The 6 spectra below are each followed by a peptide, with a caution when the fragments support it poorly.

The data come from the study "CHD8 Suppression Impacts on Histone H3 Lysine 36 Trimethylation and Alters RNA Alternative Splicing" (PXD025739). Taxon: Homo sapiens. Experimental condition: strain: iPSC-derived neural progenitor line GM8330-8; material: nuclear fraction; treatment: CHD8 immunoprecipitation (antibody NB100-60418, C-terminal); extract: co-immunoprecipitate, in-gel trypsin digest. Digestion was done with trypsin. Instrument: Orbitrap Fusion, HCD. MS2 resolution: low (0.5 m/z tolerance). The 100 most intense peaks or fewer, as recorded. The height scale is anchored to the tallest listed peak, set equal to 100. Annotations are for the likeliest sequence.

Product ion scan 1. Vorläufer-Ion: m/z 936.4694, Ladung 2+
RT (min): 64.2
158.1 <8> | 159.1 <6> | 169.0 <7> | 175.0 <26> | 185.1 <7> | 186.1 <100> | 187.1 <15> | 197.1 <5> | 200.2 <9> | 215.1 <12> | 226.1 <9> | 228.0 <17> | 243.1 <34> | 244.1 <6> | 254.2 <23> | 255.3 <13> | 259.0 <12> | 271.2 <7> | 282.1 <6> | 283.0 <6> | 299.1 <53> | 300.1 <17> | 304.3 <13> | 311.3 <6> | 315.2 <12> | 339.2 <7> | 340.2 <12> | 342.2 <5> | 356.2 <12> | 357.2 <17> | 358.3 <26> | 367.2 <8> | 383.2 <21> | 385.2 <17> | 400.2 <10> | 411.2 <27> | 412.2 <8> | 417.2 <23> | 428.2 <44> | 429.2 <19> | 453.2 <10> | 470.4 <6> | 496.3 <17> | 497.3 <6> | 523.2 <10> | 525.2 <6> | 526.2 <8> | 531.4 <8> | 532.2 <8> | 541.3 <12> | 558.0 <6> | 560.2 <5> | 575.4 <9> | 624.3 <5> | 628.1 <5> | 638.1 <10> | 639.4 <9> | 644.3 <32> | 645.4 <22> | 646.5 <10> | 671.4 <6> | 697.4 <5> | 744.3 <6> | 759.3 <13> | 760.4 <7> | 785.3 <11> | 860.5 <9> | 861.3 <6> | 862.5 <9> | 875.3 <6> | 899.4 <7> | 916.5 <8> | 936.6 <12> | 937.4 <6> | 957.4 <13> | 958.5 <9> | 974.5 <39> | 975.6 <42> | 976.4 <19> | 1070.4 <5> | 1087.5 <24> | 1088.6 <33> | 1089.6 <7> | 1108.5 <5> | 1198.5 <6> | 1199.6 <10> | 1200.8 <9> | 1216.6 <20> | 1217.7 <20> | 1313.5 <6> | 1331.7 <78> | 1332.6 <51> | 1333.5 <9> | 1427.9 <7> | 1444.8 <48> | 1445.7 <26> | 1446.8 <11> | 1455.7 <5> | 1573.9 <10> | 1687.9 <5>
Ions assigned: 175.0 [y(1) +R], 304.3 [y(2) +E], 417.2 [y(3) +L], 531.4 [y(4) +N], 644.3 [y(5) +L], 759.3 [y(6) +D], 860.5 [y(7) +T], 974.5 [y(8) +N], 1087.5 [y(9) +I], 1216.6 [y(10) +Q[Deamidated]], 1331.7 [y(11) +D], 1444.8 [y(12) +I], 186.1 [b(2) +AN], 299.1 [b(3) +L], 428.2 [b(4) +Q[Deamidated]], 541.3 [b(5) +I], 785.3 [b(7) +DQ[Deamidated]], 1455.7 [b(13)], 957.4 [y(8)-NH3], 1070.4 [y(9)-NH3], 1198.5 [y(10)-H2O], 1199.6 [y(10)-NH3], 169.0 [b(2)-NH3], 282.1 [b(3)-NH3], 411.2 [b(4)-NH3], 523.2 [b(5)-H2O], 271.2 [a(3)], 400.2 [a(4) or y(3)-NH3], 412.2 [b(4)-NH3 isotope], 760.4 [y(6) isotope], 861.3 [y(7) isotope], 958.5 [y(8)-NH3 isotope], 1332.6 [y(11) isotope], 1445.7 [y(12) isotope]
Ranking:
- ANLQ[Deamidated]IDQ[Deamidated]INTDLNLER [55%]
- ANLQ[Deamidated]IDQIN[Deamidated]TDLNLER [15%]
- ANLQ[Deamidated]IDQINTDLN[Deamidated]LER [15%]
- AN[Deamidated]LQIDQ[Deamidated]INTDLNLER [10%]
Localization is not certain.
Protein match: Myosin-9 (MYH9, P35579); Observed mass: 1870.924 Da

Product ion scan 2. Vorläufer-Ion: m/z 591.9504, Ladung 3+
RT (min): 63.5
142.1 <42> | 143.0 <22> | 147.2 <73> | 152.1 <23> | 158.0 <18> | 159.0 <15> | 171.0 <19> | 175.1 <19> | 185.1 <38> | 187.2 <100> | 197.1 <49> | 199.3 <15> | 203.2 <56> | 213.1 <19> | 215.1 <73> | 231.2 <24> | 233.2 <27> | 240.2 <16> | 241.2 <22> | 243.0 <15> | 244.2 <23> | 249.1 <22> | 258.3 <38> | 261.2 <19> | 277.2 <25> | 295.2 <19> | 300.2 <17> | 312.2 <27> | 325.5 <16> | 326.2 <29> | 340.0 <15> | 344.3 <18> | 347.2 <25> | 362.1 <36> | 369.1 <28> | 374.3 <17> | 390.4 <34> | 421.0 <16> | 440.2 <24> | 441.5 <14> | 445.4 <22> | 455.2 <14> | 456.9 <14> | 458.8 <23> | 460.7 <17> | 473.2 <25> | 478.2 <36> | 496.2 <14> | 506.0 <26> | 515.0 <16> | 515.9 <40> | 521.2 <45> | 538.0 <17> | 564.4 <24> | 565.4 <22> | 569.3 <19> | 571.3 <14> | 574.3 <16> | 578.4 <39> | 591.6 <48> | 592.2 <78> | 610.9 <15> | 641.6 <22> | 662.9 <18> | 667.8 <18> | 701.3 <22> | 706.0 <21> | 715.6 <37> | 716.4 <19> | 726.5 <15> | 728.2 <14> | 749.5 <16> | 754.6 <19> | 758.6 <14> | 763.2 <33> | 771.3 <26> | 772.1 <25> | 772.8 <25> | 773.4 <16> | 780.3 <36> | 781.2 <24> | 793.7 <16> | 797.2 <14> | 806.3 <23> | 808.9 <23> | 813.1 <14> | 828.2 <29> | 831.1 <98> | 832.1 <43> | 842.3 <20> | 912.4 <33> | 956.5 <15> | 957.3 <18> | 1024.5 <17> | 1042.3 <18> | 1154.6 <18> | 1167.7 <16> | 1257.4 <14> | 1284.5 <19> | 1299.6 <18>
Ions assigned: 175.1 [y(1) +R], 312.2 [y(2) +H], 440.2 [y(3) +Q], 569.3 [y(4) +E], 912.4 [y(7) +DEV], 456.9 [y(7)++], 521.2 [y(8)++ +E], 1154.6 [y(9) +L], 715.6 [y(11)++ +FE], 231.2 [b(2) +ET], 344.3 [b(3) +I], 667.8 [b(11)++], 295.2 [y(2)-NH3], 213.1 [b(2)-H2O], 326.2 [b(3)-H2O], 473.2 [b(4)-H2O], 203.2 [a(2)]
Ranking:
- ETIFELEDEVEQHR [90%]
Modifications: none; Formula: C76H116N20O29; Observed mass: 1772.829 Da

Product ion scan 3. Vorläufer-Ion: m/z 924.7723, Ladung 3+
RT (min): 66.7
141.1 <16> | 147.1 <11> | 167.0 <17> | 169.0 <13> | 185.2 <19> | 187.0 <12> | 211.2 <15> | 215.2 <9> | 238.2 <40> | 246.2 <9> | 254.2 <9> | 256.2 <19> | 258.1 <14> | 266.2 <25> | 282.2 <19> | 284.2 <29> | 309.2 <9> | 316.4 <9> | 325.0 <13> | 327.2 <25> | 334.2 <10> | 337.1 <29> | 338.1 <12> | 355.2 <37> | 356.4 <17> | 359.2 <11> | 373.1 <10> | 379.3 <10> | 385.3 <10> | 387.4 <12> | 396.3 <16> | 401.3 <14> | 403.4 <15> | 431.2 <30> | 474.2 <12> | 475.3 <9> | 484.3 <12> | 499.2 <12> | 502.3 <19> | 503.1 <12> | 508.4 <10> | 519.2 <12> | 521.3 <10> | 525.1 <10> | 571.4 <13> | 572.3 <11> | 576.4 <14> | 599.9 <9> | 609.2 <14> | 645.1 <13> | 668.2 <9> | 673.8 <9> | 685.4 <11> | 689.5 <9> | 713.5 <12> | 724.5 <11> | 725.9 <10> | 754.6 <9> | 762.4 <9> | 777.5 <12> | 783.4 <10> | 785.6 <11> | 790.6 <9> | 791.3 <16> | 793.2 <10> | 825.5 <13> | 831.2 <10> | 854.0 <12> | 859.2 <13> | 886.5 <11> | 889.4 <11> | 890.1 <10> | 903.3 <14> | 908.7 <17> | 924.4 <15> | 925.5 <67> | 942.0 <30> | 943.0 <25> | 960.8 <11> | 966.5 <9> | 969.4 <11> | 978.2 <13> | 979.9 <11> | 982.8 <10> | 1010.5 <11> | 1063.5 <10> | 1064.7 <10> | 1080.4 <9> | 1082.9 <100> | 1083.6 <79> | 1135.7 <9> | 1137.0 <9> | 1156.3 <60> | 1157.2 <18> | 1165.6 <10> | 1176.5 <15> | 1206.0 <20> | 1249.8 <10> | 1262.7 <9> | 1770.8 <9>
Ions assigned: 571.4 [y(5)], 969.4 [y(9)], 1083.6 [y(10) +N], 599.9 [y(11)++ +D], 713.5 [y(13)++ +LN], 942.0 [y(17)++], 187.0 [b(2) +AD], 502.3 [b(4) +EW], 762.4 [b(6) +LM[Oxidation]], 169.0 [b(2)-H2O]
Ranking:
- ADEWLM[Oxidation]KNMDPLNDNIATLLHQSS [55%]
- ADEWLMKNM[Oxidation]DPLNDNIATLLHQSS [5%]
Localization is not certain.
Observed mass: 2771.295 Da

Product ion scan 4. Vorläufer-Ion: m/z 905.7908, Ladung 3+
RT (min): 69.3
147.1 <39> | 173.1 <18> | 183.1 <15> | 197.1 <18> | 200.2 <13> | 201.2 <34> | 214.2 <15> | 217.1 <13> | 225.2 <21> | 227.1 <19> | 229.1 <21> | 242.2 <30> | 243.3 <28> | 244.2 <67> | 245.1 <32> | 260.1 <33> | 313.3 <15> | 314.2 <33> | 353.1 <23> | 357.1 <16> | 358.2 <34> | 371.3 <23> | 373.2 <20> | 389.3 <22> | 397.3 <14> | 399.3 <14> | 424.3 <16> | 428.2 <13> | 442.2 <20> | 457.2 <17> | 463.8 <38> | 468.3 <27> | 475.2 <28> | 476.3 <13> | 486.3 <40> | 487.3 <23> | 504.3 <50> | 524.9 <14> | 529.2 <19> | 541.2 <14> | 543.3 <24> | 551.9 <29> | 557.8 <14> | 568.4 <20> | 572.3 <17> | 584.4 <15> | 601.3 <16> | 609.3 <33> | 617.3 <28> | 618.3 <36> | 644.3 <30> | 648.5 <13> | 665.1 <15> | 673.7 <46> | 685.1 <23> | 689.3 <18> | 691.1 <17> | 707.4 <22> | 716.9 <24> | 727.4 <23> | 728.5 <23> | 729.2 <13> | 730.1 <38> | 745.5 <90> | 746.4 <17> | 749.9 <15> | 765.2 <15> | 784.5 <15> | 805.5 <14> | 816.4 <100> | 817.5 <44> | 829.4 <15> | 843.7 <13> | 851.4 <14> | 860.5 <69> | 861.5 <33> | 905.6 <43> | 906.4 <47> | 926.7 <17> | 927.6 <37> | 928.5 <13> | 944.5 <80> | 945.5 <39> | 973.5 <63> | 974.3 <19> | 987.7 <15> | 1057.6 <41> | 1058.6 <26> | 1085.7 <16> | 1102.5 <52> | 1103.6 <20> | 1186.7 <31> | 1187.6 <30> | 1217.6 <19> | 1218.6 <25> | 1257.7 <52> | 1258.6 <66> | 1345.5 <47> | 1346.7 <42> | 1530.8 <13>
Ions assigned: 147.1 [y(1) +K], 260.1 [y(2) +L], 389.3 [y(3) +E], 504.3 [y(4) +D], 617.3 [y(5) +I], 745.5 [y(6) +Q], 816.4 [y(7) +A], 944.5 [y(8) +Q], 1057.6 [y(9) +L], 1186.7 [y(10) +E], 1257.7 [y(11) +A], 749.9 [y(13)++ +QI], 242.2 [b(2) +KL], 357.1 [b(3) +D], 543.3 [b(5) +GE], 644.3 [b(6) +T], 860.5 [b(8) +TD], 973.5 [b(9) +L], 1102.5 [b(10) +Q[Deamidated]], 551.9 [b(10)++], 1217.6 [b(11) +D], 609.3 [b(11)++], 1345.5 [b(12) +Q], 673.7 [b(12)++], 730.1 [b(13)++ +I], 765.2 [b(14)++ +A], 371.3 [y(3)-H2O], 397.3 [b(4)-NH3], 214.2 [a(2)], 373.2 [b(7)++ or y(6)++], 727.4 [y(6)-H2O or b(7)-H2O], 746.4 [y(6) isotope], 817.5 [y(7) isotope], 861.5 [b(8) isotope], 945.5 [y(8) isotope], 974.3 [b(9) isotope], 1058.6 [y(9) isotope], 1103.6 [b(10) isotope], 1346.7 [b(12) isotope]
Ranking:
- KLDGETTDLQ[Deamidated]DQIAELQAQIDELK [98%]
Modifications: deamidation on Q10; Formula: C115H191N29O46; Protein match: Myosin-10 (MYH10, P35580); Observed mass: 2714.351 Da

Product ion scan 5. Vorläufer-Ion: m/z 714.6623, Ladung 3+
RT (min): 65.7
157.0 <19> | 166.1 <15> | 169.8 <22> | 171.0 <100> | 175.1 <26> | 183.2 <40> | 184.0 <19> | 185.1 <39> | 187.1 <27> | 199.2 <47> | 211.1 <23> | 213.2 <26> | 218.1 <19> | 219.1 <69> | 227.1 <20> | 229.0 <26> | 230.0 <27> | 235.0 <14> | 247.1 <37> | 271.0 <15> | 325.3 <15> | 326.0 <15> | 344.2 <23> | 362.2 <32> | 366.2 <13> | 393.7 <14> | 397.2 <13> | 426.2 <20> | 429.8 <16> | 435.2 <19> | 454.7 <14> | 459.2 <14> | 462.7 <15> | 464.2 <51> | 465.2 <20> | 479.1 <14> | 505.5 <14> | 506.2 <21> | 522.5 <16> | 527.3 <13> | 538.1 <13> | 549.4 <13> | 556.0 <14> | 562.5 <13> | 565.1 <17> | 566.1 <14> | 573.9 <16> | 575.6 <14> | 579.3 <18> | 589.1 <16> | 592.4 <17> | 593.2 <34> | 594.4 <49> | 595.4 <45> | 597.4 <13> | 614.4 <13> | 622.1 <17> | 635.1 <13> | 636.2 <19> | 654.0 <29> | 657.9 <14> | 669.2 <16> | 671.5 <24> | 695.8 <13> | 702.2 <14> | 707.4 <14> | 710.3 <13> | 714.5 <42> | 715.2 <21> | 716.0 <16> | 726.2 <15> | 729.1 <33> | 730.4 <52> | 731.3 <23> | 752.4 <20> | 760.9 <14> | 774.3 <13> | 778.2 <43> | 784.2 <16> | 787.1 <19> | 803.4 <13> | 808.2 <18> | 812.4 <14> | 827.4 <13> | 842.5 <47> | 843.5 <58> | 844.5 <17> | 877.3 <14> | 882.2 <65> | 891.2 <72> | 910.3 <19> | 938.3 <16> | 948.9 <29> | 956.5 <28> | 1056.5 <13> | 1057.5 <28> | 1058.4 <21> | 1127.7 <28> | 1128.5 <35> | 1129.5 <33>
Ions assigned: 175.1 [y(1) +R], 464.2 [y(4) +SSD], 593.2 [y(5) +Q[Deamidated]], 730.4 [y(6) +H], 843.5 [y(7) +L], 956.5 [y(8) +L], 1057.5 [y(9) +T], 1128.5 [y(10) +A], 614.4 [y(11)++ +V], 671.5 [y(12)++ +N], 729.1 [y(13)++ +D], 842.5 [y(15)++ +LN], 891.2 [y(16)++ +P], 948.9 [y(17)++ +D], 247.1 [b(2) +N[Deamidated]M], 362.2 [b(3) +D], 459.2 [b(4) +P], 219.1 [a(2)], 465.2 [y(4) isotope], 731.3 [y(6) isotope], 844.5 [y(7) isotope], 1058.4 [y(9) isotope]
Ranking:
- N[Deamidated]MDPLNDNVATLLHQ[Deamidated]SSDR [98%]
Modifications: deamidation on N1 and deamidation on Q15; Formula: C87H140N26O35S; Protein match: Myosin-10 (MYH10, P35580); Observed mass: 2140.965 Da

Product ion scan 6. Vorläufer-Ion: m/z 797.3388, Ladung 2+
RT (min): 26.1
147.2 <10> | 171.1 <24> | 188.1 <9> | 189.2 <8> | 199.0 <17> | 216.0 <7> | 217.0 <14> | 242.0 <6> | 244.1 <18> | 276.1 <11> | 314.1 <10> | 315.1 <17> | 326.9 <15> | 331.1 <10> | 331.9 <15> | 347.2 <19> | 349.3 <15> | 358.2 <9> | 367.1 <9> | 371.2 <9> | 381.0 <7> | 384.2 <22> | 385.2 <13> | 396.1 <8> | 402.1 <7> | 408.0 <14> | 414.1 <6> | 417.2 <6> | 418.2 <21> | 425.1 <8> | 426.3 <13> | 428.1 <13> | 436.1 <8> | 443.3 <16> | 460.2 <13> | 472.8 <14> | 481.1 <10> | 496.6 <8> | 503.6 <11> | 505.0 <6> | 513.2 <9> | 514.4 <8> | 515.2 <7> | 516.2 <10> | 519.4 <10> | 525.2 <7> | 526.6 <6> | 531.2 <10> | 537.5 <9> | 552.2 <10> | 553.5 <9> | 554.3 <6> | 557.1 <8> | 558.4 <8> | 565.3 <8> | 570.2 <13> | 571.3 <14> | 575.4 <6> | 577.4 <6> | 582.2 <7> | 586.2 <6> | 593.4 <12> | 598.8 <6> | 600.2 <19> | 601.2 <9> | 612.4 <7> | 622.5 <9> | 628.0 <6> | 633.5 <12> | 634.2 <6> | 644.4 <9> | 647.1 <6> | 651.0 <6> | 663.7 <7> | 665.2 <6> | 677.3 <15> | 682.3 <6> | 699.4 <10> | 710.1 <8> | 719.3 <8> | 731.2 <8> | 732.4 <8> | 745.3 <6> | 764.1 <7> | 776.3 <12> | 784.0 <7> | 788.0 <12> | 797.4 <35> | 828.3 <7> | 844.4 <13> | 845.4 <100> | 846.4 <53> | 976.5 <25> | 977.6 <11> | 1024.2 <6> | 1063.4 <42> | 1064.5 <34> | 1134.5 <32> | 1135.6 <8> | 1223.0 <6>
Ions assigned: 147.2 [y(1) +K], 276.1 [y(2) +Q[Deamidated]], 347.2 [y(3) +A], 418.2 [y(4) +A], 519.4 [y(5) +T], 633.5 [y(6) +N], 845.4 [y(8) +PD], 976.5 [y(9) +M], 1063.4 [y(10) +S], 1134.5 [y(11) +A], 217.0 [b(2) +N[Deamidated]T], 460.2 [b(4) +DQ], 531.2 [b(5) +A], 199.0 [b(2)-H2O], 314.1 [b(3)-H2O], 315.1 [b(3)-NH3], 513.2 [b(5)-H2O], 600.2 [b(6)-H2O], 732.4 [b(7)-NH3], 977.6 [y(9) isotope], 1064.5 [y(10) isotope], 1135.6 [y(11) isotope]
Ranking:
- N[Deamidated]TDQASMPDNTAAQ[Deamidated]K [85%]
- NTDQ[Deamidated]ASMPDNTAAQ[Deamidated]K [5%]
Localization is not certain.
Modifications: deamidation on N1 and deamidation on Q14; Formula: C62H100N18O29S; Observed mass: 1592.663 Da